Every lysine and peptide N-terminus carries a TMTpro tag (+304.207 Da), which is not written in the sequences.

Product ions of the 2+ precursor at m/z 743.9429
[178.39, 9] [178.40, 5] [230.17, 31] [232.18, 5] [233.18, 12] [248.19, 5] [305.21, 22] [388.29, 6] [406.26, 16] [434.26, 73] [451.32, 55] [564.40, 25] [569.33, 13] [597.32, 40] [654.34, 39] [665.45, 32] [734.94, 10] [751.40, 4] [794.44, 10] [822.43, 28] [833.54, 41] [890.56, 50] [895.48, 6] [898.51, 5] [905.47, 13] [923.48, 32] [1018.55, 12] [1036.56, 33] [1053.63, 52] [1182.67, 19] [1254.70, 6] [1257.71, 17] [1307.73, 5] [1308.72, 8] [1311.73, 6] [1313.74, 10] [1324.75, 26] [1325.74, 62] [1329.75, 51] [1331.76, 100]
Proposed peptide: EYGPATLK
Probability correct: 99%
Also possible: nothing close
Mods: only the fixed ones | Elemental formula: C56[13C]14H113N11[15N]4O19 | Calculated monoisotopic mass: 1485.8688 Da | Mass error: +1.6 ppm | Explained intensity: 61% | Bond coverage: 7 of 7 | Observed mass: 1485.871 Da
Assignments: 305.21 [cleaved tag]; 406.26 [a1]; 434.26 [b1]; 451.32 [y1]; 564.40 [y2]; 569.33 [a2]; 597.32 [b2]; 654.34 [b3]; 665.45 [y3]; 734.94 [prec-H2O++]; 751.40 [b4]; 794.44 [a5]; 822.43 [b5]; 833.54 [y5]; 890.56 [y6]; 895.48 [a6]; 905.47 [b6-H2O]; 923.48 [b6]; 1018.55 [b7-H2O]; 1036.56 [b7]; 1053.63 [y7]

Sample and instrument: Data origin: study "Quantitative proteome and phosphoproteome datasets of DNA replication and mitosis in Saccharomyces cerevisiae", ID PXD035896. Sample organism: Saccharomyces cerevisiae. Sample conditions: strain: W303; material: cells; genotype: wild type; medium: YEPD (yeast extract, peptone, glucose); method: TMT isobaric labelling. The enzyme used for digestion was trypsin. Fragmentation used: HCD.